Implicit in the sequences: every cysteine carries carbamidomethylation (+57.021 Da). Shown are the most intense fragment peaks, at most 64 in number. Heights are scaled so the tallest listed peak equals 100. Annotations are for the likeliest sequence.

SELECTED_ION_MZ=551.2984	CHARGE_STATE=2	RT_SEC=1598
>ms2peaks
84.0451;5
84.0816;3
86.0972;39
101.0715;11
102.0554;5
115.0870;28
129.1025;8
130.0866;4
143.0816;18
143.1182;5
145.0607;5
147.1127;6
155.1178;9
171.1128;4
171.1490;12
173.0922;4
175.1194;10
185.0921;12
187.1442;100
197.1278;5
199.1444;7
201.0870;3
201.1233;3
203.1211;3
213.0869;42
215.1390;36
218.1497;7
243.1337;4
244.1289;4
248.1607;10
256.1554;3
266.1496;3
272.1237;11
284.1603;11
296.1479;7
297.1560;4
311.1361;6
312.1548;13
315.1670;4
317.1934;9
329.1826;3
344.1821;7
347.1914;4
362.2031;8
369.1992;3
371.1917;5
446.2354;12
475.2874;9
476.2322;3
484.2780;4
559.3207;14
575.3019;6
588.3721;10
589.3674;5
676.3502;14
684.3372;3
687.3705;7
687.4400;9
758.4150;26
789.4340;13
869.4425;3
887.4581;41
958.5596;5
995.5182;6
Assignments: imm E-H2O (84.05), imm L/I (86.10), imm Q (101.07), imm E (102.06), internal AA-CO (115.09), internal AA (143.08), internal EA-CO (173.09), y1 (175.12), a2 (187.14), b2-H2O (197.13), internal EA (201.09), b2 (215.14), internal LE (243.13), internal EAA (272.12), y3 (317.19), b3 (344.18), internal QLE (371.19), y4 (446.24), y5 (559.32), y7 (758.42), y8-H2O (869.44), y8 (887.46)
Suggested sequence: TLEAQLEAAR
Certainty: near certain
Calculated monoisotopic mass: 1100.5826 Da
Precursor mass error: -0.3 ppm
Share of listed intensity explained: 56%
Backbone bonds with an ion: 6 of 9
From protein: Outer membrane efflux protein (MXAN_4176, Q1D4S2)
Order not fixed by the main ion series: T1-L2, A4-Q5

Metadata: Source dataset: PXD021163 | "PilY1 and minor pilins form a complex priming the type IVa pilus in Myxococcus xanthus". Sample source (organism): Myxococcus xanthus DK 1622. Cells lysed in 2% SLS at 95 °C, reduced (TCEP), alkylated (iodoacetamide), acetone precipitated, trypsin digested, C18 desalted; nanoLC C18 120 min gradient on Q Exactive Plus, data-dependent MS/MS, label-free quantification (iBAQ). Sample details: strain: DK1622 derivative. Digestion of the proteins employed trypsin.